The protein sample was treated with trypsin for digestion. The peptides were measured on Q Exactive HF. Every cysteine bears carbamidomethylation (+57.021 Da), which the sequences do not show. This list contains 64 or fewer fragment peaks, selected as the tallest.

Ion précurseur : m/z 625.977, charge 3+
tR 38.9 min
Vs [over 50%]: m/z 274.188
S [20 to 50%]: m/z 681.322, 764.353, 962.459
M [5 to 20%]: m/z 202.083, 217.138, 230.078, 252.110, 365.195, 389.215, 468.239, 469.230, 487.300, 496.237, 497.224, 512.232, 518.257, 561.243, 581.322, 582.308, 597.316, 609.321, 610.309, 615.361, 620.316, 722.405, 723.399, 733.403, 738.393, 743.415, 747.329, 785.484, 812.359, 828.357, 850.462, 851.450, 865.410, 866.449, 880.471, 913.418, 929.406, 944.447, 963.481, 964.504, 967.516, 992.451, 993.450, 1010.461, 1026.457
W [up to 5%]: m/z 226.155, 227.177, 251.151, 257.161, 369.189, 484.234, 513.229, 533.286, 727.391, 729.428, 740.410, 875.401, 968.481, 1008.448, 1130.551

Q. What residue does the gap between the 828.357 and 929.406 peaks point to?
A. With a residue mass of 101.048, threonine (T) matches the gap of 101.049.

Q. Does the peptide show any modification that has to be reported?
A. Yes. To report: oxidation on M10.

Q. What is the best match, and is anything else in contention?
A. LMNHILQPTM[+15.9949]YEDVR (prob. 0.95)

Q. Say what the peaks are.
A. 274.188 = y2, 681.322 = y5, 962.459 = y8-CH4SO, 518.257 = y4, 828.357 = y6, 850.462 = b7, 609.321 = b5, 496.237 = b4, 865.410 = y7-CH4SO, 389.215 = y3, 722.405 = b6, 1026.457 = y8, 929.406 = y7, 217.138 = a2, 365.195 = internal-NHI, 468.239 = a4, 581.322 = a5, 257.161 = y2-NH3, 1008.448 = y8-H2O
Further peaks fit a co-eluting peptide: RGEAM[+15.9949]WYGYQQLQAR/3 at m/z 624.97, with 487.300 = y4, 561.243 = b5, 615.361 = y5, 743.415 = y6, 747.329 = b6